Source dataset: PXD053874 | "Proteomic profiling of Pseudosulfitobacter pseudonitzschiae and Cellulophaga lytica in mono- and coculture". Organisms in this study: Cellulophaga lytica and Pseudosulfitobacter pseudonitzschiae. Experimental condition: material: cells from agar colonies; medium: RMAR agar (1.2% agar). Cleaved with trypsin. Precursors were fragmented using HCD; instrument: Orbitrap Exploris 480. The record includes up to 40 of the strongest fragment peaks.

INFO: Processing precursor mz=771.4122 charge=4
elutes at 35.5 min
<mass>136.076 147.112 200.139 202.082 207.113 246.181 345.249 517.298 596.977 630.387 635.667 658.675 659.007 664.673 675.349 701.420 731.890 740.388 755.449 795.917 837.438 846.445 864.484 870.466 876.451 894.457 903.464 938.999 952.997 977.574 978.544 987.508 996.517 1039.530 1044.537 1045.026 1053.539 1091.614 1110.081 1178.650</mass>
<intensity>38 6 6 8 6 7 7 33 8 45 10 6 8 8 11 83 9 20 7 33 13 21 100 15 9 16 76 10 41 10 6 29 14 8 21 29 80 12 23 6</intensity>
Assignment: LTDRGLVDVNEHLQTNVSNIYAIGDVVK
Assignment confidence: almost certain
Also possible: nothing close
Modifications: none
Precursor error: +3.3 ppm
Bonds covered: 17 of 27
Species: Cellulophaga lytica
Precursor neutral mass: 3081.620 Da
Residues the ladder does not order: L1-V7, V9-H12, G24-D25
Labelled peaks:
136.076	imm Y
147.112	y1
202.082	internal SN
246.181	y2
345.249	y3
517.298	y5
630.387	y6
635.667	b17^3
664.673	b18^3
675.349	b12^2
701.420	y7
731.890	b13^2
740.388	b20^3
755.449	b7
795.917	b14^2
837.438	b15-H2O^2
846.445	b15^2
864.484	y8
870.466	b8
894.457	b16-H2O^2
903.464	b16^2
952.997	b17^2
977.574	y9
987.508	b18-H2O^2
996.517	b18^2
1044.537	b19-H2O^2
1045.026	b19-NH3^2
1053.539	b19^2
1091.614	y10
1110.081	b20^2
1178.650	y11